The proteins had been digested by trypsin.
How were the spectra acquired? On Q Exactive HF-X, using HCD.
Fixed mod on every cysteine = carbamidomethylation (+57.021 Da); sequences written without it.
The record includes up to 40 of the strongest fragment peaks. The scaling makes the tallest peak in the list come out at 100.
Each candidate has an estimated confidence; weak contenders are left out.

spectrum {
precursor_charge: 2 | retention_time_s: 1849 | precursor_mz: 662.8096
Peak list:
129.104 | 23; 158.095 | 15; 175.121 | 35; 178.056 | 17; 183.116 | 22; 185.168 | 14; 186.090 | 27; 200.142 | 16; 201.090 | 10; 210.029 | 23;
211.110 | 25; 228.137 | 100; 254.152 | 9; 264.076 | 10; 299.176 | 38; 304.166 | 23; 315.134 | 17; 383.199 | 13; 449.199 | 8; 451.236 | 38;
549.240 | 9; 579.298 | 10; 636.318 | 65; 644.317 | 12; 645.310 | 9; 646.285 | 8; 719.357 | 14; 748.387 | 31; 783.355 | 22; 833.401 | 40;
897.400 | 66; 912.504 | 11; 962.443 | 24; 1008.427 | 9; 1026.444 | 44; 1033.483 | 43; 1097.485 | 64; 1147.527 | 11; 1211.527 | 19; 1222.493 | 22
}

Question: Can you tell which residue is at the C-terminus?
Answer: R, arginine.

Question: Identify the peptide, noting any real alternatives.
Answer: INAENM[Oxidation]GQFER, 0.99

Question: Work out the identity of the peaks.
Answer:
158.095	y1-NH3+
175.121	y1+
186.090	internal NA
200.142	a2+
201.090	internal AE
211.110	b2-NH3+
228.137	b2+
299.176	b3+
304.166	y2+
315.134	internal NAE
449.199	y7++
451.236	y3+
549.240	y9++
579.298	y4+
636.318	y5+
719.357	y6-CH4SO+
783.355	y6+
833.401	y7-CH4SO+
897.400	y7+
962.443	y8-CH4SO+
1008.427	y8-H2O+
1026.444	y8+
1033.483	y9-CH4SO+
1097.485	y9+
1147.527	y10-CH4SO+
1211.527	y10+

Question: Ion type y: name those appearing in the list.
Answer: y1, y2, y3, y4, y5, y6, y7, y8, y9 and y10.

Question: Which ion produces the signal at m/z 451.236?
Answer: The peak at m/z 451.236 is y3+: the last 3 residues (FER), charge 1+.

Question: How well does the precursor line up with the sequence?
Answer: Calculated m/z 662.8012 implies an error of +12.7 ppm.